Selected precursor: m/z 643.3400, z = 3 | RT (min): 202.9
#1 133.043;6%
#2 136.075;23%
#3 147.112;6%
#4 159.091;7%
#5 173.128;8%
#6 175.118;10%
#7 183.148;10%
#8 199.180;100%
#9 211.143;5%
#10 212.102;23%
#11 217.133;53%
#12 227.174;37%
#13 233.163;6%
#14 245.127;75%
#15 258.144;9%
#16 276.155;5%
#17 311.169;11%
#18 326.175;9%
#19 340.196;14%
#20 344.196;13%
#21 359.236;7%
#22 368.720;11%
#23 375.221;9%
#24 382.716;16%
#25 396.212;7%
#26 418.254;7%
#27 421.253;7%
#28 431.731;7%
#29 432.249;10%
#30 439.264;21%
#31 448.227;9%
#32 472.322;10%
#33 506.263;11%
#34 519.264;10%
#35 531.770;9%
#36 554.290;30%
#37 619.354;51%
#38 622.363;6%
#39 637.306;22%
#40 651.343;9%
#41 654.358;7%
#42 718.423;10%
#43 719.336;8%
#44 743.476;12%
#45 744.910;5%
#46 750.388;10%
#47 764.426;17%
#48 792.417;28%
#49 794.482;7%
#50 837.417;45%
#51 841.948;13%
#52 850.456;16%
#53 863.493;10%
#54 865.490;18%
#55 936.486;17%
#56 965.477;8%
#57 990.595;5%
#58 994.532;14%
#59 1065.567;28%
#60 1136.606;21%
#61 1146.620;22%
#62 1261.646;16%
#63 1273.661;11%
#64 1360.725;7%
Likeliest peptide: PFVPNVHAAEFVPSFLR at M+1, good, 90%
Modified residues: none
Molecular formula: C93H135N23O22
Monoisotopic mass: 1926.0152 Da
Intensity explained: 38%
Protein match: Eukaryotic peptide chain release factor GTP-binding subunit ERF3B (GSPT2, Q8IYD1)
Neutral mass: 1926.998 Da (M+1 peak)
Fragment matches:
#1 133.043;6% <unknown>
#2 136.075;23% <unknown>
#3 147.112;6% <unknown>
#4 159.091;7% <unknown>
#5 173.128;8% <unknown>
#6 175.118;10% <y1>
#7 183.148;10% <unknown>
#8 199.180;100% <unknown>
#9 211.143;5% <unknown>
#10 212.102;23% <unknown>
#11 217.133;53% <a2>
#12 227.174;37% <unknown>
#13 233.163;6% <unknown>
#14 245.127;75% <b2>
#15 258.144;9% <unknown>
#16 276.155;5% <unknown>
#17 311.169;11% <internal VPN>
#18 326.175;9% <unknown>
#19 340.196;14% <unknown>
#20 344.196;13% <b3>
#21 359.236;7% <unknown>
#22 368.720;11% <unknown>
#23 375.221;9% <unknown>
#24 382.716;16% <unknown>
#25 396.212;7% <b7++>
#26 418.254;7% <unknown>
#27 421.253;7% <unknown>
#28 431.731;7% <b8++>
#29 432.249;10% <unknown>
#30 439.264;21% <unknown>
#31 448.227;9% <internal PNVH>
#32 472.322;10% <unknown>
#33 506.263;11% <unknown>
#34 519.264;10% <internal PNVHA>
#35 531.770;9% <b10++>
#36 554.290;30% <unknown>
#37 619.354;51% <y5>
#38 622.363;6% <unknown>
#39 637.306;22% <unknown>
#40 651.343;9% <unknown>
#41 654.358;7% <b6>
#42 718.423;10% <y6>
#43 719.336;8% <unknown>
#44 743.476;12% <unknown>
#45 744.910;5% <unknown>
#46 750.388;10% <unknown>
#47 764.426;17% <unknown>
#48 792.417;28% <y14++>
#49 794.482;7% <unknown>
#50 837.417;45% <unknown>
#51 841.948;13% <y15++>
#52 850.456;16% <unknown>
#53 863.493;10% <unknown>
#54 865.490;18% <y7>
#55 936.486;17% <unknown>
#56 965.477;8% <unknown>
#57 990.595;5% <unknown>
#58 994.532;14% <y8>
#59 1065.567;28% <y9>
#60 1136.606;21% <y10>
#61 1146.620;22% <unknown>
#62 1261.646;16% <unknown>
#63 1273.661;11% <y11>
#64 1360.725;7% <unknown>

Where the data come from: The analysed material came from Homo sapiens. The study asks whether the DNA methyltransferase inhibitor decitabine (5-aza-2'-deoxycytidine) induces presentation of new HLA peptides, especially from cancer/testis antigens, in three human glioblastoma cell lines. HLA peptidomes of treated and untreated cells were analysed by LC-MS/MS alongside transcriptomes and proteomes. Fragmentation technique: HCD.